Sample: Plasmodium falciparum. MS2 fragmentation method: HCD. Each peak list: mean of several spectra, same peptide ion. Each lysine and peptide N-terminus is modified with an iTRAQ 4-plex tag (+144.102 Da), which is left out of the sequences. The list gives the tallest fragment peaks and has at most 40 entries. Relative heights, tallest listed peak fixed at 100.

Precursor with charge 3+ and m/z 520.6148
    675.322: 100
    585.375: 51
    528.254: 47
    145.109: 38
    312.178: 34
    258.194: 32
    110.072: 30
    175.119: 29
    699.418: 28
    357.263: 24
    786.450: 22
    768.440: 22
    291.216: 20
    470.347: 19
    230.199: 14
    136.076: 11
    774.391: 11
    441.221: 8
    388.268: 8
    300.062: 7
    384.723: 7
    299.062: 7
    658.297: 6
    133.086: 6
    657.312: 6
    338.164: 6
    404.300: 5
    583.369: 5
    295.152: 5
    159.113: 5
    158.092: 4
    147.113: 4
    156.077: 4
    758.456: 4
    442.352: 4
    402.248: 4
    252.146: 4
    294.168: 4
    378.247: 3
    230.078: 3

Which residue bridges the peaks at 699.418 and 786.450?
The interval measures 87.032 and matches serine (S), residue mass 87.032.

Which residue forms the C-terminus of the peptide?
R, that is, arginine.

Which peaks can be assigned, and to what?
110.072 imm. H, 145.109 tag ion, 158.092 y1-NH3, 175.119 y1, 230.078 DN internal, 230.199 a1, 258.194 b1, 294.168 y2-H2O, 295.152 y2-NH3, 312.178 y2, 338.164 y5²⁺, 357.263 b2, 441.221 y3, 442.352 a3, 470.347 b3, 528.254 y4, 585.375 b4, 657.312 y5-H2O, 658.297 y5-NH3, 675.322 y5, 699.418 b5, 758.456 a6, 768.440 b6-H2O, 774.391 y6, 786.450 b6

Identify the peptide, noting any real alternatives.
IVLDNSVFSEHR, confident

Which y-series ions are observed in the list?
y1, y2, y3, y4, y5 and y6.

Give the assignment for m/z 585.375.
m/z 585.375 is identified as b4, representing the first 4 residues (IVLD), charge 1+.